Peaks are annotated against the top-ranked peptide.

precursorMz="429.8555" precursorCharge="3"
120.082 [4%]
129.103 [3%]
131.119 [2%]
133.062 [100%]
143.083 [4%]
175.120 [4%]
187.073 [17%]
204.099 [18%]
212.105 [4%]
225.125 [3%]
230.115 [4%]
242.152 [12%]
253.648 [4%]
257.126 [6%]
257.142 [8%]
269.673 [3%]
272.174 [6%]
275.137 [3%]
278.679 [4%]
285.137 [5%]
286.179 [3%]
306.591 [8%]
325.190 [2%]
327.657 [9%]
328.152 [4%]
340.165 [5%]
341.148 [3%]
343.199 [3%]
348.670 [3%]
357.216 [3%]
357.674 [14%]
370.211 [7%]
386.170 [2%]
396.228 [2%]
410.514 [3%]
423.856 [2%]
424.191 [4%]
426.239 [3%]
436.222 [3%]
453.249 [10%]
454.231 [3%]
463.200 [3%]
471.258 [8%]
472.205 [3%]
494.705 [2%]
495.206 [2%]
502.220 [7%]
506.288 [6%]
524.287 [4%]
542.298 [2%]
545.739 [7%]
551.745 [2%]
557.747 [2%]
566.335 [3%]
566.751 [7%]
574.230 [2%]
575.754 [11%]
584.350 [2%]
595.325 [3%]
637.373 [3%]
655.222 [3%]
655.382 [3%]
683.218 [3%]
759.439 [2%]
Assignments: [(175.120, "y1 +R"), (272.174, "y2 +P"), (506.288, "y4 +PH"), (253.648, "y4 2+"), (502.220, "y9 2+"), (575.754, "y10 2+ +F"), (285.137, "b2 +HF"), (306.591, "b5 2+ +SSD(+37.95)"), (683.218, "b6 +A"), (566.751, "y10-H2O 2+"), (257.142, "a2"), (655.222, "a6"), (423.856, "p-H2O 3+"), (120.082, "F immonium")]
Suggested sequence: HFSSDAVPHPR + a calcium ion in place of two protons (+37.947 Da) (site open)
Certainty: 90%

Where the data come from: Enzyme used for proteolysis: trypsin. The instrument was Orbitrap Exploris 480, and the fragmentation method was HCD.